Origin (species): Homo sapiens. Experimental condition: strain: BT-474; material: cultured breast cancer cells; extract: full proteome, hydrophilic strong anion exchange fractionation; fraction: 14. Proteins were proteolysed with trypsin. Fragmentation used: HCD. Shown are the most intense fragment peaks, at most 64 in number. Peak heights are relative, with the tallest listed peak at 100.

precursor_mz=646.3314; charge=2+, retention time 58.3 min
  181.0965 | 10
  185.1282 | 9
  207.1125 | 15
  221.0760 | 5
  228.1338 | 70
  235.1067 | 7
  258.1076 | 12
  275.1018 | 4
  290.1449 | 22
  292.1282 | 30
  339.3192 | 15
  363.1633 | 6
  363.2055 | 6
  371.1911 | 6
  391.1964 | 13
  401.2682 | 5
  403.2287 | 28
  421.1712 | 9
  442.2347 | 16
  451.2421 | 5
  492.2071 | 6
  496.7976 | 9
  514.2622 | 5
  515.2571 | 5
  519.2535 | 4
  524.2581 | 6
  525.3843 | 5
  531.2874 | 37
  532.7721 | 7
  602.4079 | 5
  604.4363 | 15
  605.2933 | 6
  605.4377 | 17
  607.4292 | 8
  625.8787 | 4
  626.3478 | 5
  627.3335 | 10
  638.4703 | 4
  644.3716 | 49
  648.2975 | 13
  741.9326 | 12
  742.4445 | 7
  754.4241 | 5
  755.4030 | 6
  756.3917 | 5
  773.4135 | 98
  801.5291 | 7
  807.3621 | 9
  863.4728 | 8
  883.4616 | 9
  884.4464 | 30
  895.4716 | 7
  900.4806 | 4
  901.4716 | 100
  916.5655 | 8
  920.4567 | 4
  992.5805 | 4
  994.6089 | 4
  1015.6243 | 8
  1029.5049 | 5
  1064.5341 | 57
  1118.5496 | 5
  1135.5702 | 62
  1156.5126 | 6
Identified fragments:
y7 901.4716
y6 773.4135
b2 228.1338
y9 1135.5702
y8 1064.5341
y5 644.3716
y4 531.2874
internal YQ 292.1282
y7-17 884.4464
y3 403.2287
y2 290.1449
y7-18^2+ 442.2347
internal AY-28 207.1125
b5 648.2975
b3 391.1964
internal QE 258.1076
internal YQE 421.1712
y7-18 883.4616
internal AY 235.1067
y8^2+ 532.7721
internal AYQE 492.2071
y8-17^2+ 524.2581
a3 363.2055
internal AYQ 363.1633
internal QEL 371.1911
y6-18 755.4030
y4-17 514.2622
y6-17 756.3917
y7^2+ 451.2421
y9-17 1118.5496
b4 519.2535
Candidates, best first:
* (+43.01)-LAYQELQIDR (secure)
PTMs: carbamylation on the N-terminus | Elemental formula: C56H90N16O19 | Share of listed intensity explained: 76% | Protein: ADP-ribosylation factor GTPase-activating protein 2 (ARFGAP2, Q8N6H7) | Position in protein: 276-285 | Observed mass: 1290.648 Da | Order not fixed by the main ion series: D9-R10